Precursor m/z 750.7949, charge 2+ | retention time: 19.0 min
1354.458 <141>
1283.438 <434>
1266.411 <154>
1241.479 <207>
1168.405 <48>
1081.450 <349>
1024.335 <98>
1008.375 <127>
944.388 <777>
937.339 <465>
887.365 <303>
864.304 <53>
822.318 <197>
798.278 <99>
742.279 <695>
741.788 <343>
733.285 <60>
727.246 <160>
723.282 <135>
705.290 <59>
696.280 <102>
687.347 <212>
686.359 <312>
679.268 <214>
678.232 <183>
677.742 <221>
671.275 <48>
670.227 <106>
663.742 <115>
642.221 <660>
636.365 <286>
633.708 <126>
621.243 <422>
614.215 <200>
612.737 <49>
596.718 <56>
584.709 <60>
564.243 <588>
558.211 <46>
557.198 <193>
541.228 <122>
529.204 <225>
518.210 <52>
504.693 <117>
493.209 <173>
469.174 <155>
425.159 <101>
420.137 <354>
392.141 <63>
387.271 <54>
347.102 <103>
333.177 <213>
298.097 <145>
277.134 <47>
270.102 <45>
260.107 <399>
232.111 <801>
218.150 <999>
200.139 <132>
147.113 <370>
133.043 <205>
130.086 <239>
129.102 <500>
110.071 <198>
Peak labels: y1 at 147.113; y2 at 218.150; y3 at 333.177; y4 at 493.209; y5 at 564.243; y6 at 679.268; y8 at 887.365; y9 at 944.388; y10 at 1081.450; y10^2 at 541.228; y11 at 1241.479; y11^2 at 621.243; b2 at 260.107; b3 at 420.137; b4 at 557.198; b5 at 614.215; b7 at 822.318; b8 at 937.339; b8^2 at 469.174; b9 at 1008.375; b9^2 at 504.693; b10 at 1168.405; b10^2 at 584.709; b11 at 1283.438; b11^2 at 642.221; b12 at 1354.458; b12^2 at 677.742; y1-H2O at 129.102; y1-NH3 at 130.086; y2-H2O at 200.139; y7-NH3 at 733.285; y11-NH3^2 at 612.737; a1 at 133.043; a2 at 232.111; a3 at 392.141; a4 at 529.204; precursor-H2O^2 at 741.788; precursor-NH3^2 at 742.279; internal C(+57.02)H-CO at 270.102; internal C(+57.02)H at 298.097; internal DAC(+57.02) at 347.102; immonium H at 110.071
Best match: C(+57.02)VC(+57.02)HGHADAC(+57.02)DAK (99%)
Error: +3.2 ppm; Source protein: Laminin subunit alpha-5 (LAMA5, O15230); Protein's organism: Homo sapiens; Order not shown by the fragments: C1-V2, H6-A7

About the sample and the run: Source species: Homo sapiens. Experimental condition: material: cell line; strain: KURAMOCHI. Digestion of the proteins employed trypsin. Fragmented by HCD.